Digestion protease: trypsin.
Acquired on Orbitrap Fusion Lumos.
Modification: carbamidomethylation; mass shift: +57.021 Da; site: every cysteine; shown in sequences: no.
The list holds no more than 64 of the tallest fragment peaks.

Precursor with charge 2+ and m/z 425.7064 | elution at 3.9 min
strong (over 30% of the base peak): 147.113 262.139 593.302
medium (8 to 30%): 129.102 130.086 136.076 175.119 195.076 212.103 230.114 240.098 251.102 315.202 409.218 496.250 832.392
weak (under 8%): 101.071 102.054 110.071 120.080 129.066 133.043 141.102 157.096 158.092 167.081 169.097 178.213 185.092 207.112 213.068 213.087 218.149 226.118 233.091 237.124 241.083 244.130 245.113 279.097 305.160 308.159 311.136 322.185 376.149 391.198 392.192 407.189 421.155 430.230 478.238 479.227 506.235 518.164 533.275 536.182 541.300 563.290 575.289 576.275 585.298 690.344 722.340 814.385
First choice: QEPSSFR (confidence 99%)
Modified residues: none
Elemental formula: C36H55N11O13
Calculated mass: 849.3981 Da
Matched intensity: 45%
Backbone bonds with an ion: 6 of 6
Neutral mass: 849.398 Da
Interpreted peaks: a1 = 101.071; Imm-E = 102.054; Imm-F = 120.080; int. PS-CO = 157.096; y1-NH3 = 158.092; int. PS-H2O = 167.081; y1 = 175.119; int. PS = 185.092; a2 = 230.114; b2-H2O = 240.098; b2-NH3 = 241.083; y2-NH3 = 305.160; y2 = 322.185; y3-NH3 = 392.192; y3 = 409.218; y4-H2O = 478.238; y4-NH3 = 479.227; y4 = 496.250; y5-H2O = 575.289; y5-NH3 = 576.275; y5 = 593.302; y6 = 722.340
Probably mixed in: CPYDPAK/2 at m/z 425.69, with y1 = 147.113; y2 = 218.149; y3 = 315.202; b3 = 421.155; y4 = 430.230; b4 = 536.182; y6 = 690.344